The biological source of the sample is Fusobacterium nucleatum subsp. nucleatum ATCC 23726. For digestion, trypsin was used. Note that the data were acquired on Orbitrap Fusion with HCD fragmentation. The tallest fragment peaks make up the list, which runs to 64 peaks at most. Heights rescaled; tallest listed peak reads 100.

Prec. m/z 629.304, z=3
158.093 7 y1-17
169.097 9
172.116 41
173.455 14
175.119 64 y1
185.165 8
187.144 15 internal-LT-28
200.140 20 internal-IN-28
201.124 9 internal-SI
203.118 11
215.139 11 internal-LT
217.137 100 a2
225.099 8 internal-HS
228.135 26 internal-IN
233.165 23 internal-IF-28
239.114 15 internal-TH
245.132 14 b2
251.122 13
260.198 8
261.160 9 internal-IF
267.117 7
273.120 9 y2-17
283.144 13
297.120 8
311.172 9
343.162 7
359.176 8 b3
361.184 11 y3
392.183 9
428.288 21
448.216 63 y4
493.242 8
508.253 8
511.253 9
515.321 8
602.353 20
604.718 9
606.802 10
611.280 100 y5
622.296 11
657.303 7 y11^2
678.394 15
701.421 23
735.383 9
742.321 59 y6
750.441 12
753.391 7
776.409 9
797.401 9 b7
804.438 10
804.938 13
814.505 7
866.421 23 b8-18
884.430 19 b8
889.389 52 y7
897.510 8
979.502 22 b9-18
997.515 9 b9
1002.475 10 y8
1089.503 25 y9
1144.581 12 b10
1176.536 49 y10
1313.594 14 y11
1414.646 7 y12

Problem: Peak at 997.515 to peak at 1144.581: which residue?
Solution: The spacing comes out at 147.066. That corresponds to phenylalanine (F), residue mass 147.068.

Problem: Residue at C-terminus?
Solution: Arginine (R)

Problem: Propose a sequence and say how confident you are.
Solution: MINLTHSSIFMYSADR [very strong]

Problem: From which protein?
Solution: Autotransporter beta-domain protein (HMPREF0397_1283, D5RDJ8), residues 1598 to 1613.